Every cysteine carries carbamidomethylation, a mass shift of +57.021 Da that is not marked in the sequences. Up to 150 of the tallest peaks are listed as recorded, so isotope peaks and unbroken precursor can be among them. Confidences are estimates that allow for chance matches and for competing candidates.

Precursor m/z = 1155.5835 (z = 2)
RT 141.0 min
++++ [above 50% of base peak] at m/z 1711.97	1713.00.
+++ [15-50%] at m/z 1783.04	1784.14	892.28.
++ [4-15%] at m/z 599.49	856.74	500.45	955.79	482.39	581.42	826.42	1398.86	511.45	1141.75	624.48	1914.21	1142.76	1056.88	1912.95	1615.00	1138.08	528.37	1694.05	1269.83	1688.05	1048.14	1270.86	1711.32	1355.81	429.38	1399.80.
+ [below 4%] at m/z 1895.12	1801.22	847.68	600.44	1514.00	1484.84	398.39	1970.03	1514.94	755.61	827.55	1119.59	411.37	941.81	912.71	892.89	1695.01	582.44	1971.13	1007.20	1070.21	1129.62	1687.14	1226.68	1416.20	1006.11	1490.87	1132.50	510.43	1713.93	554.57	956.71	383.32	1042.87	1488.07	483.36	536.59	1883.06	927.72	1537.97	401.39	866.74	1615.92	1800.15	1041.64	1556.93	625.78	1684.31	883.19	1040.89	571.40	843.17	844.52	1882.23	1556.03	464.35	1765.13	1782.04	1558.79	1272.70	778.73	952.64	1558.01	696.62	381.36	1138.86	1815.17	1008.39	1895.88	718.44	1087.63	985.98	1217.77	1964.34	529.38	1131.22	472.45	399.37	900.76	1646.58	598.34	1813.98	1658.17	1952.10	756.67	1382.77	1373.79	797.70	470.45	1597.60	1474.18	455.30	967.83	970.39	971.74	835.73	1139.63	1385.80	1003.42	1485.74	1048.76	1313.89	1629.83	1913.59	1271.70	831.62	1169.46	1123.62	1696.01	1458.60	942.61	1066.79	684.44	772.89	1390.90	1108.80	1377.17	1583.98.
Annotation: {"1711.97": "y14", "1713.00": "y14 13C", "1783.04": "y15", "1784.14": "y15 13C", "892.28": "y15 2+", "599.49": "b6", "856.74": "y14 2+", "500.45": "a5", "955.79": "y8", "581.42": "b6-H2O", "1398.86": "y11", "511.45": "y4", "1141.75": "y9", "624.48": "y5", "1142.76": "y9 13C", "1912.95": "b17", "1615.00": "y13", "528.37": "b5", "1694.05": "y14-H2O", "1269.83": "y10", "1270.86": "y10 13C", "1355.81": "b12", "429.38": "b4", "1399.80": "y11 13C", "1895.12": "b17-H2O", "600.44": "b6 13C", "1514.00": "y12", "1484.84": "b13", "398.39": "y3", "1970.03": "b18", "1514.94": "y12 13C", "755.61": "y6", "411.37": "b4-H2O", "941.81": "y16 2+", "912.71": "b9", "1971.13": "b18 13C", "1006.11": "y17 2+", "510.43": "b5-H2O", "956.71": "y8 13C", "1615.92": "y13 13C", "529.38": "b5 13C", "756.67": "y6 13C", "1485.74": "b13 13C"}
Best candidate: VVTEVAPTDEQWEAMLLGWK[+8.0142]
Posterior probability: 0.99
Alternatives: nothing close
Calculated monoisotopic mass: 2309.1493 Da; Explained intensity: 67%; Bond coverage: 16 of 19; Source protein: Bifunctional purine biosynthesis protein PurH (purH, A6QFT1); Protein positions: 369-388; Organism: Staphylococcus aureus; Residues the ladder does not order: V1-T3, W19-K20

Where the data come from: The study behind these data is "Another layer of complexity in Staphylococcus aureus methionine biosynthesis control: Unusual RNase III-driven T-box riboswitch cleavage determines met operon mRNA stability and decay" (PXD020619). The sample was obtained from Staphylococcus aureus subsp. aureus str. Newman. Proteins were cut into peptides with trypsin. Ions fragmented via CID. Low-resolution MS/MS; allow 0.5 m/z on fragment masses.